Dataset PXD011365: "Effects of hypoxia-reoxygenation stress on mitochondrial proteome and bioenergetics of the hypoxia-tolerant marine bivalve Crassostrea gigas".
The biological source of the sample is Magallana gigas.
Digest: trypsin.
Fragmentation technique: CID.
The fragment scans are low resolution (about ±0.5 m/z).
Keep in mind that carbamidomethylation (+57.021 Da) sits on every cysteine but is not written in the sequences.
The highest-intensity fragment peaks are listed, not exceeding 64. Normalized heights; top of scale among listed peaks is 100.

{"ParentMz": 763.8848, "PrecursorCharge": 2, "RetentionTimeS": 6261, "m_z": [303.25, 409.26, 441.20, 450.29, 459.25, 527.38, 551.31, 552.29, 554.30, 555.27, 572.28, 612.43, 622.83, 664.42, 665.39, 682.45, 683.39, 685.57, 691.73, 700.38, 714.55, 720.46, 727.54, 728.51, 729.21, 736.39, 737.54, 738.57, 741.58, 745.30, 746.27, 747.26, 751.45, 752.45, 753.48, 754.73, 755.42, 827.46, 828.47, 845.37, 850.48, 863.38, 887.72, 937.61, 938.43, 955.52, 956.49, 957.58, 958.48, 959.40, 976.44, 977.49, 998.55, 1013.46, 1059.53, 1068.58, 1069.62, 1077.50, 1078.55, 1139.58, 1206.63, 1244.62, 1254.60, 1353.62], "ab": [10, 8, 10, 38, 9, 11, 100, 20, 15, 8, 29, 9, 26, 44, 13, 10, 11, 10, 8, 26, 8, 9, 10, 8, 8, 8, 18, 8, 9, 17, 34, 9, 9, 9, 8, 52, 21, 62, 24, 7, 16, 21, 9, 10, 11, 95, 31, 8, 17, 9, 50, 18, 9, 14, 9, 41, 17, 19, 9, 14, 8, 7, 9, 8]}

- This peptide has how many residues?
  It contains 13 residues.

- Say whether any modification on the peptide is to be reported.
  Nope.

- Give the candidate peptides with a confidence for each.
  SGQDAIQYLTFQR
How sure: very strong
Competing matches: none close

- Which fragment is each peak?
  303.25 y2; 441.20 b5-18; 450.29 y3; 459.25 b5; 551.31 y4; 552.29 y4 isotope; 554.30 b6-18; 572.28 b6; 664.42 y5; 665.39 y5 isotope; 691.73 y11^2; 700.38 b7; 720.46 y12^2; 754.73 prec-18^2; 827.46 y6; 828.47 y6 isotope; 845.37 b8-18; 863.38 b8; 955.52 y7; 956.49 y7 isotope; 958.48 b9-18; 959.40 b9-18 isotope; 976.44 b9; 977.49 b9 isotope; 1059.53 b10-18; 1068.58 y8; 1069.62 y8 isotope; 1077.50 b10; 1078.55 b10 isotope; 1139.58 y9; 1206.63 b11-18; 1254.60 y10

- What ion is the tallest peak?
  The peak at m/z 551.31 is y4: the last 4 residues (TFQR), charge 1+.

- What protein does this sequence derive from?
  Transmembrane protein 63B (CGI_10019444, K1R6C7), residues 437 to 449; it is shared, with other genes numbering 2.